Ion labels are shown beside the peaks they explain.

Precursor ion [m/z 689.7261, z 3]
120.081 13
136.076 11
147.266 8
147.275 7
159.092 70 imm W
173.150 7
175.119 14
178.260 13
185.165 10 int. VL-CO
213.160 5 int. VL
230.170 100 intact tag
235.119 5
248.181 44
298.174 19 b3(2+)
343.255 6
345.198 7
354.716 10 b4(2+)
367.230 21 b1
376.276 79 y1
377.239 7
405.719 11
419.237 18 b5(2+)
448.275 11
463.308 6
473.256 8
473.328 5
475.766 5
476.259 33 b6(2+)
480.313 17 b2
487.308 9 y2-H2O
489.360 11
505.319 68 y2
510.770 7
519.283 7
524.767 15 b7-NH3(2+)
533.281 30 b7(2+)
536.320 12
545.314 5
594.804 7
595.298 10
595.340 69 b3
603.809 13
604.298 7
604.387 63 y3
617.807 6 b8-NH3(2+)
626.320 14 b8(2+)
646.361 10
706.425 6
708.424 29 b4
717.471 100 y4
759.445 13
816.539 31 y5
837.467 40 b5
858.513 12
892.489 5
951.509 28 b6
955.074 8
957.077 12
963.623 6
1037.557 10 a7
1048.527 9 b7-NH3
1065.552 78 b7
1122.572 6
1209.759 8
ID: (tmt)-HLDLENNWVLVEK(tmt), probability 0.99
Mods: a TMT 6/10/11-plex tag on the N-terminus and a TMT 6/10/11-plex tag on K13
Molecular formula: C89[13C]8H153N21[15N]2O26
Theoretical neutral mass: 2066.1566 Da
Precursor mass error: -0.1 ppm
Intensity explained: 73%
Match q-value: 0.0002
Neutral mass: 2066.156 Da
Residues whose order the peaks leave open: none

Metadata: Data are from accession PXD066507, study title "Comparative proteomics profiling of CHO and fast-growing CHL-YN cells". Sample source (organism): Cricetulus griseus. The sample: tmt channels: CHO-K1-IgG cells, CHL-YN-IgG cells, lung tissue (triplicates); fraction: 12. Proteins were digested with trypsin. The mass spectrometer used was Orbitrap Fusion Lumos, with HCD as the fragmentation method.